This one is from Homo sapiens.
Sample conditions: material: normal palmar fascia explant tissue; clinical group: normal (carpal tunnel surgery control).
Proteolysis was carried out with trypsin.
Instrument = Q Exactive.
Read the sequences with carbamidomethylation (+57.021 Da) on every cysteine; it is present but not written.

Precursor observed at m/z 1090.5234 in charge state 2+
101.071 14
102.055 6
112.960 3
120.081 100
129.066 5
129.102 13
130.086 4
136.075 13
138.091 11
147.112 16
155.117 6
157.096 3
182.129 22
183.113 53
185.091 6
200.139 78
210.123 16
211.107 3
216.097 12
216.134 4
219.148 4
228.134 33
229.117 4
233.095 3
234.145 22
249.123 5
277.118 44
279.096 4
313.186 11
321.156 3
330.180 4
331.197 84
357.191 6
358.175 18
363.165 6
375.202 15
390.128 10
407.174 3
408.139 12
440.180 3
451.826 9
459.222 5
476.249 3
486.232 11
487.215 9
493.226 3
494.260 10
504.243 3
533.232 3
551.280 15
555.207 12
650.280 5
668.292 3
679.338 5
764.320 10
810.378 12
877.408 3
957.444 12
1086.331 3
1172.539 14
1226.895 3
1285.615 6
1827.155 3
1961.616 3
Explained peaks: 120.081 is F immonium, 331.197 is y3, 200.139 is a2, 277.118 is int FE, 228.134 is b2, 234.145 is y2, 358.175 is b3-NH3, 210.123 is b2-H2O, 147.112 is y1, 375.202 is b3, 551.280 is y5, 101.071 is a1, 1172.539 is y10, 129.102 is y1-H2O, 136.075 is Y immonium, 216.097 is int SQ, 957.444 is y8, 810.378 is y7, 408.139 is int EYD, 555.207 is int FEYD, 486.232 is b4-H2O, 313.186 is y3-H2O, 390.128 is int EYD-H2O, 764.320 is b6-H2O, 494.260 is y4, 487.215 is b4-NH3, 102.055 is E immonium, 185.091 is int PS, 1285.615 is y11, 357.191 is b3-H2O, 363.165 is int SQF, 249.123 is int FE-CO, 679.338 is y6, 650.280 is b5-NH3, 216.134 is y2-H2O, 279.096 is int YD, 229.117 is int DL, 130.086 is y1-NH3, 504.243 is b4, 211.107 is b2-NH3, 476.249 is y4-H2O, 440.180 is int FEY, 157.096 is int PS-CO, 407.174 is int QFM, 877.408 is b7-H2O
First choice: QVFEYDLISQFMQGYPSK [near certain]
PTMs: none
Precursor error: +1.2 ppm
Bond coverage: 13 of 17
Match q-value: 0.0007
Protein match: Myocilin (MYOC, Q99972)
Position in protein: 297-314
Neutral mass: 2179.032 Da
Order not fixed by the main ion series: Q1-V2, Y5-L7, S9-Q10